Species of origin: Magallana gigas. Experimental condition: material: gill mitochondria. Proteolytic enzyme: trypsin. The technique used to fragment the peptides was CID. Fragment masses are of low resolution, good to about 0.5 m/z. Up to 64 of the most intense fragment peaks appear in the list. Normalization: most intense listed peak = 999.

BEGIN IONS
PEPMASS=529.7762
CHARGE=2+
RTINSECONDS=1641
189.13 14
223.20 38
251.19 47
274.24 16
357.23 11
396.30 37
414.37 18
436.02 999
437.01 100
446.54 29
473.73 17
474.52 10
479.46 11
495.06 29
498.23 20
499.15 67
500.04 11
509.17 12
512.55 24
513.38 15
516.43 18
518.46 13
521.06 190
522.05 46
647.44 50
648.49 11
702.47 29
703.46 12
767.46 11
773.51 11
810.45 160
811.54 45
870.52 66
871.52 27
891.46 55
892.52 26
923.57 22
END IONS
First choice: TSPAGEIEVR (confidence 0.99)
PTMs: none
Chemical formula: C44H75N13O17
Error: -2.4 ppm
Share of listed intensity explained: 61%
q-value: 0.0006
Observed mass: 1057.538 Da
Peak identities:
ion	m/z
y8++	436.02
prec-H2O++	521.06
y8	870.52
b5-H2O	396.30
y6	702.47
y8 M+1	871.52
y4	516.43
y2	274.24
y6 M+1	703.46
b8-H2O	767.46